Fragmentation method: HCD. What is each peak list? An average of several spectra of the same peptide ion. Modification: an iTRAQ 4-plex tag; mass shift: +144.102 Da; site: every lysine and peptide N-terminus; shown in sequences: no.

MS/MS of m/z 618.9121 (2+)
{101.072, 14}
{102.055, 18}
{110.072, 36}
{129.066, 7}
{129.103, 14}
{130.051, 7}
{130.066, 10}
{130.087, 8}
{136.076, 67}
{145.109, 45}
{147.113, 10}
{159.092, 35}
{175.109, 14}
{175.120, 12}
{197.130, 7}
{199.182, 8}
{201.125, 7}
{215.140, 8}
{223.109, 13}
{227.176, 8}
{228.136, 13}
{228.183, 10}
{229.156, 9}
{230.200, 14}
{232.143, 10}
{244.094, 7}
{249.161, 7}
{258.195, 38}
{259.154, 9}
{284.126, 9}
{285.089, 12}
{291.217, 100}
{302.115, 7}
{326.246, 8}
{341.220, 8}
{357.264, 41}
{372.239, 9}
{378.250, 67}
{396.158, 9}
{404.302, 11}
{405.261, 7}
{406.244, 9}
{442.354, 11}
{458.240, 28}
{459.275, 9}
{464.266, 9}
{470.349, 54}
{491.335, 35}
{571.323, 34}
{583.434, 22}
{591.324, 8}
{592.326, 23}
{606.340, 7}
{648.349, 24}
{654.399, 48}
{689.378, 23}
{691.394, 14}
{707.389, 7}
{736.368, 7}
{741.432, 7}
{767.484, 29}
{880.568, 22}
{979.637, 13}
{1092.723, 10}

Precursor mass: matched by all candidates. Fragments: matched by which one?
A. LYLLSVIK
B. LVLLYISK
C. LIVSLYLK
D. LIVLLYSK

Best fit: B

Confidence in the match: high
Peak labels: 291.217 is y1 | 378.250 is y2 | 491.335 is y3 | 654.399 is y4 | 767.484 is y5 | 880.568 is y6 | 979.637 is y7 | 258.195 is b1 | 357.264 is b2 | 470.349 is b3 | 583.434 is b4 | 230.200 is a1 | 442.354 is a3 | 199.182 is int LL-CO | 201.125 is int IS | 227.176 is int LL | 326.246 is int VLL | 136.076 is immonium Y | 145.109 is whole tag